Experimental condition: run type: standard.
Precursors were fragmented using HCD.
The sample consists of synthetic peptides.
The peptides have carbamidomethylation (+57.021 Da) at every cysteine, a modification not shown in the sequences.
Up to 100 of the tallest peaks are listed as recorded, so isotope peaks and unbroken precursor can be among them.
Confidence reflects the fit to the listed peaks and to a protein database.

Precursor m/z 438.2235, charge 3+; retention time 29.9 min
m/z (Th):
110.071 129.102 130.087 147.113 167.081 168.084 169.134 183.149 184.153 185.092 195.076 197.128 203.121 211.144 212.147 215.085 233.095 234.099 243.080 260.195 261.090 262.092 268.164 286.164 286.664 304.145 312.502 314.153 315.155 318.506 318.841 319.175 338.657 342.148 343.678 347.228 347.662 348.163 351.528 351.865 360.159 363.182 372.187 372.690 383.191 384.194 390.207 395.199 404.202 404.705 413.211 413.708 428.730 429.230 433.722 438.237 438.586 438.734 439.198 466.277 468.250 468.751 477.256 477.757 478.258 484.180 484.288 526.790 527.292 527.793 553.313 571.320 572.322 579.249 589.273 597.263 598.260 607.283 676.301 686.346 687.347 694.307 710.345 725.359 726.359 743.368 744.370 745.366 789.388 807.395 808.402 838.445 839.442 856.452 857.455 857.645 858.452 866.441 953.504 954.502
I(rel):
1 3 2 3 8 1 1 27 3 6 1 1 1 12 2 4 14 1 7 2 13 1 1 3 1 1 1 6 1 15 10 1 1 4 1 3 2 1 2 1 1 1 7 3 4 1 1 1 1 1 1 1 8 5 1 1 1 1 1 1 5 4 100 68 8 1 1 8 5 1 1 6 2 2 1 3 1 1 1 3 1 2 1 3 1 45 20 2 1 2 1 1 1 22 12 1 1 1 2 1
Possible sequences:
  EMVPLGDSHSLK [0.99]
Mods: none; Chemical formula: C56H93N15O19S; Calculated mass: 1311.6493 Da; Precursor error: -0.5 ppm; Precursor neutral mass: 1311.649 Da
Fragment annotation: 477.256 [y9^2+], 477.757 [y9^2+ isotope], 743.368 [y7], 183.149 [int. PL-28], 856.452 [y8], 744.370 [y7 isotope], 318.506 [y9^3+], 233.095 [a2], 261.090 [b2], 857.455 [y8 isotope], 211.144 [int. PL], 318.841 [y9^3+ isotope], 428.730 [y8^2+], 478.258 [y9^2+ 2nd isotope], 526.790 [y10^2+], 372.187 [y7^2+], 243.080 [b2-18], 571.320 [y5], 468.250 [y9-18^2+], 527.292 [y10^2+ isotope], 429.230 [y8^2+ isotope], 468.751 [y9-18^2+ isotope], 383.191 [int. PLGD], 342.148 [b3-18], 147.113 [y1], 286.164 [y5^2+], 347.228 [y3], 686.346 [y6], 129.102 [y1-18], 372.690 [y7^2+ isotope], 725.359 [y7-18], 184.153 [int. PL-28 isotope], 572.322 [y5 isotope], 130.087 [y1-17], 953.504 [y9], 212.147 [int. PL isotope], 260.195 [y2], 351.528 [y10^3+], 262.092 [b2 isotope], 838.445 [y8-18], 234.099 [a2 isotope], 268.164 [int. PLG], 484.288 [y4], 954.502 [y9 isotope], 858.452 [y8 2nd isotope], 351.865 [y10^3+ isotope], 319.175 [y9^3+ 2nd isotope], 607.283 [int. PLGDSH], 169.134 [int. VP-28], 726.359 [y7-18 isotope], 197.128 [int. VP], 687.347 [y6 isotope], 360.159 [b3], 286.664 [y5^2+ isotope], 839.442 [y8-18 isotope], 363.182 [y7-18^2+], 110.071 [imm. H], 343.678 [y6^2+], 527.793 [y10^2+ 2nd isotope], 553.313 [y5-18], 384.194 [int. PLGD isotope], 466.277 [y4-18]